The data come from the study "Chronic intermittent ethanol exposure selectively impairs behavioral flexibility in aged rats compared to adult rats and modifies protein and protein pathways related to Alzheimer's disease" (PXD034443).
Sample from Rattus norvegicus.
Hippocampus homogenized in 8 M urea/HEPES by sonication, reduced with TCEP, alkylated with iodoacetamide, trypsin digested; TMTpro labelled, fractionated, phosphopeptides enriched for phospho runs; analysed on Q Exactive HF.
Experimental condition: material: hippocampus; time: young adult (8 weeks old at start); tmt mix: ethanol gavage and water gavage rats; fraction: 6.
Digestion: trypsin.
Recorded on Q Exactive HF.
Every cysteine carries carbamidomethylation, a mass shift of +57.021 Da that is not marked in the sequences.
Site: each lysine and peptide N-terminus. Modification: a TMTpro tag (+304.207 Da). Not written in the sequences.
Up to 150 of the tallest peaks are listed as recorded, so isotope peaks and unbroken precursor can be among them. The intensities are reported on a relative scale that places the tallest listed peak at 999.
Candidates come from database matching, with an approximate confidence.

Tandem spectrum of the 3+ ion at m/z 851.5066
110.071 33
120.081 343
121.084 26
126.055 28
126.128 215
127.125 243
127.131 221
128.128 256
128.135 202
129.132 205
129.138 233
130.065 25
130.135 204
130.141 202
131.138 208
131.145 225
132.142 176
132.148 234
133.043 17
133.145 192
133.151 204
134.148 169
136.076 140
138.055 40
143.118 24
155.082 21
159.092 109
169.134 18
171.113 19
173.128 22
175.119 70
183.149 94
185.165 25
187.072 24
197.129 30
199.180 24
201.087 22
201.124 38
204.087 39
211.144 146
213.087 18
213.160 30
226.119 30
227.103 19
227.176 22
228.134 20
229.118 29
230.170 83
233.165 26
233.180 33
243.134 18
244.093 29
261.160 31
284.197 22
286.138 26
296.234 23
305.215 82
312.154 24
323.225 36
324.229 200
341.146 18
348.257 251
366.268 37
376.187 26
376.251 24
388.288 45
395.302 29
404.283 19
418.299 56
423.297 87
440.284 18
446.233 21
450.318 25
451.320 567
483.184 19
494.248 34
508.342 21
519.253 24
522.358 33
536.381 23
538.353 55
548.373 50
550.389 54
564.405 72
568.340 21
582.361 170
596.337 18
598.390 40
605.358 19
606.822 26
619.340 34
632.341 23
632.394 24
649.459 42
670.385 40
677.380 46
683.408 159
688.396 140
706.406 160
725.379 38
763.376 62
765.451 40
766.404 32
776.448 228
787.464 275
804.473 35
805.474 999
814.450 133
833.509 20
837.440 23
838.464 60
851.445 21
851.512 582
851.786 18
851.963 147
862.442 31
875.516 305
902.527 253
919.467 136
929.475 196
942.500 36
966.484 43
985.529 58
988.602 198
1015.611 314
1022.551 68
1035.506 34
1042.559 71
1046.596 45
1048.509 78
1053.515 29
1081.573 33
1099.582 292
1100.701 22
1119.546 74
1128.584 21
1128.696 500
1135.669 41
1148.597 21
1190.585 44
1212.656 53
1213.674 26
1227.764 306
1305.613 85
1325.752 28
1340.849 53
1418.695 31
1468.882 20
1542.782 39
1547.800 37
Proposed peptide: AGATTVPLLVLLGIDMTMK
P(correct): 99%
Also possible: none
Calculated monoisotopic mass: 2551.4978 Da; Error: +0.1 ppm; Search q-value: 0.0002
Annotated peaks: 126.128 = tag reporter | 127.125 = tag reporter | 127.131 = tag reporter | 128.128 = tag reporter | 128.135 = tag reporter | 129.132 = tag reporter | 129.138 = tag reporter | 130.135 = tag reporter | 130.141 = tag reporter | 131.138 = tag reporter | 131.145 = tag reporter | 132.142 = tag reporter | 132.148 = tag reporter | 133.145 = tag reporter | 133.151 = tag reporter | 134.148 = tag reporter | 143.118 = LG-CO internal | 169.134 = VP-CO internal | 171.113 = LG internal | 173.128 = TV-CO internal | 183.149 = PL-CO internal | 185.165 = LV-CO internal | 197.129 = VP internal | 199.180 = LL-CO internal | 201.124 = TV internal | 211.144 = PL internal | 213.160 = LV internal | 227.176 = LL internal | 229.118 = ID internal | 284.197 = LLG internal | 286.138 = GID internal | 305.215 = cleaved tag | 324.229 = PLL internal | 348.257 = a1+ | 376.251 = b1+ | 423.297 = VPLL internal | 451.320 = y1+ | 536.381 = PLLVL internal | 582.361 = y2+ | 605.358 = b4+ | 683.408 = y3+ | 688.396 = b5-H2O+ | 706.406 = b5+ | 787.464 = b6-H2O+ | 805.474 = b6+ | 814.450 = y4+ | 851.512 = precursor+++ | 902.527 = b7+ | 929.475 = y5+ | 1015.611 = b8+ | 1042.559 = y6+ | 1081.573 = y7-H2O+ | 1099.582 = y7+ | 1100.701 = a9+ | 1128.696 = b9+ | 1212.656 = y8+ | 1227.764 = b10+ | 1325.752 = y9+ | 1340.849 = b11+